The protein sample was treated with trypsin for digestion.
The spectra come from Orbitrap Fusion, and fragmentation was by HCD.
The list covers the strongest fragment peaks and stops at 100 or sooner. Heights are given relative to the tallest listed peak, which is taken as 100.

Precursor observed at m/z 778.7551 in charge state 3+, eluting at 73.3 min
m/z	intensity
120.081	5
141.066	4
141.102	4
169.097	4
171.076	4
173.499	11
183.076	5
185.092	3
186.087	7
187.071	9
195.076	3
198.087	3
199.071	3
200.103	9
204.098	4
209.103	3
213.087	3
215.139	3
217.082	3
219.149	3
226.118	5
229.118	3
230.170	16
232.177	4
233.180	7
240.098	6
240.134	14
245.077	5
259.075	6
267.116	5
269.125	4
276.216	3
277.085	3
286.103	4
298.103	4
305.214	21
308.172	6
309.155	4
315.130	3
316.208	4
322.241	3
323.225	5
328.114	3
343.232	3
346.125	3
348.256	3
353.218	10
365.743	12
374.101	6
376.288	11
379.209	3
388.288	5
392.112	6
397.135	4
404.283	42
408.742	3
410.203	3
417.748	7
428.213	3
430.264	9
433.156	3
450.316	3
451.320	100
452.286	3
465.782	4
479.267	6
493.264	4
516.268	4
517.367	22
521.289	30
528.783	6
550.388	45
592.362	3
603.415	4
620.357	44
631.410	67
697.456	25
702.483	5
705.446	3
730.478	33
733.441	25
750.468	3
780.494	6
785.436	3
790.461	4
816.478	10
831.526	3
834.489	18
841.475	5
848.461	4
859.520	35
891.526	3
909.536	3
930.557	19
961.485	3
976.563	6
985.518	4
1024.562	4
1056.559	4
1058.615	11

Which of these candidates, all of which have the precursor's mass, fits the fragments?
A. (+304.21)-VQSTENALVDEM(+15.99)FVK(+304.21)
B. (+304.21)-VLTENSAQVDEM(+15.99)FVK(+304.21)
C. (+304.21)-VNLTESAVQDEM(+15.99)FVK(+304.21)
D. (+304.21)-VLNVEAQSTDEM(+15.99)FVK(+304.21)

Candidate D.

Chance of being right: 99%
Labelled peaks: {"imm F": 120.081, "int(TD-H2O)": 199.071, "int(AQ)": 200.103, "int(TD)": 217.082, "int(VE)": 229.118, "int(DE)": 245.077, "int(EM(+15.99)-H2O)": 259.075, "int(EM(+15.99))": 277.085, "cleaved tag": 305.214, "int(TDE-H2O)": 328.114, "int(TDE)": 346.125, "int(DEM(+15.99)-H2O)": 374.101, "a1+": 376.288, "int(DEM(+15.99))": 392.112, "b1+": 404.283, "int(VEAQ)": 428.213, "int(STDE)": 433.156, "y1+": 451.320, "b2+": 517.367, "y2+": 550.388, "a3+": 603.415, "b3+": 631.410, "y3+": 697.456, "a4+": 702.483, "b4+": 730.478, "y4-CH4SO+": 780.494, "a5+": 831.526, "b5+": 859.520, "y5-CH4SO+": 909.536, "b6+": 930.557, "y6-CH4SO+": 1024.562, "b7+": 1058.615}